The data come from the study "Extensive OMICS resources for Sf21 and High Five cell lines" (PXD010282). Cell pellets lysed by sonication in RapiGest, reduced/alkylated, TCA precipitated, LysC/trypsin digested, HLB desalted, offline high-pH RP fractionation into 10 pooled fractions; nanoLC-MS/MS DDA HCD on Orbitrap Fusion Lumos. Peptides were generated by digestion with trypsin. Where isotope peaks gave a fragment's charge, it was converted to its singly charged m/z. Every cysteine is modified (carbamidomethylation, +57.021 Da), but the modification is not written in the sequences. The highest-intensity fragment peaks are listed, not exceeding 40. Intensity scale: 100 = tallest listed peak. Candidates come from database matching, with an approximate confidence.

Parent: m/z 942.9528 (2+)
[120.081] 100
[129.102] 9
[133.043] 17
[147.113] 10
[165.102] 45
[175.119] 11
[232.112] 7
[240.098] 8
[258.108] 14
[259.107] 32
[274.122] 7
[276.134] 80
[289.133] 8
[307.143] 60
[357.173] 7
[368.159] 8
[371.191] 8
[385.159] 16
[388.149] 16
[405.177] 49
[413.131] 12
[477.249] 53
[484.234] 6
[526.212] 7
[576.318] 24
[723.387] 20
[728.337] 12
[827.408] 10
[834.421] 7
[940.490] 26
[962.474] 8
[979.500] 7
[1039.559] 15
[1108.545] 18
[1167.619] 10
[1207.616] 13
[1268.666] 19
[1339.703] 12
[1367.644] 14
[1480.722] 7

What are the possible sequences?
FQELCVEQQFVGICK (confidence 0.99)

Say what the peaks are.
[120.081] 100 [immonium F]
[129.102] 9 [y1-H2O]
[133.043] 17 [immonium C(cam)]
[147.113] 10 [y1]
[165.102] 45 [n/a]
[175.119] 11 [n/a]
[232.112] 7 [n/a]
[240.098] 8 [internal QE-H2O]
[258.108] 14 [internal QE]
[259.107] 32 [b2-NH3]
[274.122] 7 [internal LC]
[276.134] 80 [b2]
[289.133] 8 [y2-H2O]
[307.143] 60 [y2]
[357.173] 7 [n/a]
[368.159] 8 [n/a]
[371.191] 8 [internal QEL]
[385.159] 16 [n/a]
[388.149] 16 [b3-NH3]
[405.177] 49 [b3]
[413.131] 12 [n/a]
[477.249] 53 [y4]
[484.234] 6 [n/a]
[526.212] 7 [n/a]
[576.318] 24 [y5]
[723.387] 20 [y6]
[728.337] 12 [n/a]
[827.408] 10 [n/a]
[834.421] 7 [y7-NH3]
[940.490] 26 [n/a]
[962.474] 8 [y8-NH3]
[979.500] 7 [y8]
[1039.559] 15 [n/a]
[1108.545] 18 [y9]
[1167.619] 10 [n/a]
[1207.616] 13 [y10]
[1268.666] 19 [n/a]
[1339.703] 12 [n/a]
[1367.644] 14 [y11]
[1480.722] 7 [y12]

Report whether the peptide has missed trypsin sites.
Missed cleavages: none.

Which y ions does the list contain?
y1, y2, y4, y5, y6, y8, y9, y10, y11 and y12.

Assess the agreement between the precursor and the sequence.
Computed m/z 942.9528, giving 0.0 ppm error.

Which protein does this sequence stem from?
SFRICE_006854 (LOC118279440, A0A2H1W627, Spodoptera frugiperda), residues 1023 to 1037 (other genes whose proteins hold it: 1).